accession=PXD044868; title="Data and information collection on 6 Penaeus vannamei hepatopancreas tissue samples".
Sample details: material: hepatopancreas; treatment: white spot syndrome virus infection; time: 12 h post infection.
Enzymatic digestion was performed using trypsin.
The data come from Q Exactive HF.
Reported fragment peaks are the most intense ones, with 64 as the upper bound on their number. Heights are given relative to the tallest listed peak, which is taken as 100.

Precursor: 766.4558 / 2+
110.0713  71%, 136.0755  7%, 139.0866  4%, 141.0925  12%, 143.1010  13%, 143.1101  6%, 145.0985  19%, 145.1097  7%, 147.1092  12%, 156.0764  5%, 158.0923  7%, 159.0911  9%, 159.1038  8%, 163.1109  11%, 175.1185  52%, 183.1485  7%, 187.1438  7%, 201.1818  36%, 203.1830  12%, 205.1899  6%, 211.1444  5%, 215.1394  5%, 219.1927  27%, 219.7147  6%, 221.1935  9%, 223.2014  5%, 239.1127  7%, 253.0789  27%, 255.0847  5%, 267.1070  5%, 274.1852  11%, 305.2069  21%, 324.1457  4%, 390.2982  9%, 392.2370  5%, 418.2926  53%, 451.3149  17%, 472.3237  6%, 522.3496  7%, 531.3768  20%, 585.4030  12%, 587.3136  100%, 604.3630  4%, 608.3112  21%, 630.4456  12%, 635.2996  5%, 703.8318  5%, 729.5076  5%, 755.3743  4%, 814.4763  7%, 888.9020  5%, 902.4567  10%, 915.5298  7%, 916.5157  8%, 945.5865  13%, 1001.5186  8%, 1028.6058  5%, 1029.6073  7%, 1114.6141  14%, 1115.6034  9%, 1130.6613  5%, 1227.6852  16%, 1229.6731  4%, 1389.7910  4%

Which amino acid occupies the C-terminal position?
The residue is arginine (R).

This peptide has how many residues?
Peptide length = 11 residues.

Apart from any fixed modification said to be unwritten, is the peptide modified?
Modified: yes (an iTRAQ 8-plex tag on the N-terminus).

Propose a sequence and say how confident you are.
[iTRAQ8plex]-LLVVTDPISDR 99%

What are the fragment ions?
  175.1185 y1
  587.3136 y5
  902.4567 y8
  1001.5186 y9
  1114.6141 y10
  418.2926 b1
  531.3768 b2
  630.4456 b3
  729.5076 b4
  945.5865 b6
  158.0923 y1-NH3
  390.2982 a1

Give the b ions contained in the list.
b1, b2, b3, b4 and b6.

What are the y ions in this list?
y1, y5, y8, y9 and y10.